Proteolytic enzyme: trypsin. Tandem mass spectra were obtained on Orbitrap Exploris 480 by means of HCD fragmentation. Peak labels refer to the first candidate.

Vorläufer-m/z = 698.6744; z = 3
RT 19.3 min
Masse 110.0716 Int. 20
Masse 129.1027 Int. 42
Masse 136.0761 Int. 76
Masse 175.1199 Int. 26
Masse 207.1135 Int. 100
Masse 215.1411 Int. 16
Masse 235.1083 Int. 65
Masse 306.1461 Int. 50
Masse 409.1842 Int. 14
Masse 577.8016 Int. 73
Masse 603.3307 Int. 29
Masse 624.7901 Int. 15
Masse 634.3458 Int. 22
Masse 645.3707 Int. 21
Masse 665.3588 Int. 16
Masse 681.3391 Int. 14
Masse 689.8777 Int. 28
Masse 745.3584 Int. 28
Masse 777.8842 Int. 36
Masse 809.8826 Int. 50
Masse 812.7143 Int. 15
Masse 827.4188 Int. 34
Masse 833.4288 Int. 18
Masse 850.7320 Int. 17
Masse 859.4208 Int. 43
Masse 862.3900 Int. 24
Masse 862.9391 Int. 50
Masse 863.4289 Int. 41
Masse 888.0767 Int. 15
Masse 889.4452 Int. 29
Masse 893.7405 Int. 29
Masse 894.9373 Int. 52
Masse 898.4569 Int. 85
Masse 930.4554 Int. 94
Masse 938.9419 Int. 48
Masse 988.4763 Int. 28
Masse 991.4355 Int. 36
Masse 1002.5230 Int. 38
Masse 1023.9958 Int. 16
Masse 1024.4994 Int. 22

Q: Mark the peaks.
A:
y1 +R 175.1199
y9^2+ 624.7901
y10^2+ +I 681.3391
y11^2+ +Q 745.3584
y12^2+ +E 809.8826
y13^2+ +V 859.4208
y14^2+ +A 894.9373
y15^2+ +A 930.4554
b2 +AY 235.1083
b3 +A 306.1461
y12-CH4SO^2+ 777.8842
y13-CH4SO^2+ 827.4188
y14-CH4SO^2+ 862.9391
y15-CH4SO^2+ 898.4569
a2 207.1135
H immonium 110.0716
Y immonium 136.0761

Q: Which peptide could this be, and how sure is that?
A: AYAAVEQIHFEGM[+15.9949]HYRR 99%

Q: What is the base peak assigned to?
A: The ion observed at m/z 207.1135 is a2. It represents the first 2 residues (AY), charge 1+, minus CO.

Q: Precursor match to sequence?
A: The error is +5.4 ppm, given a calculated m/z of 698.6707.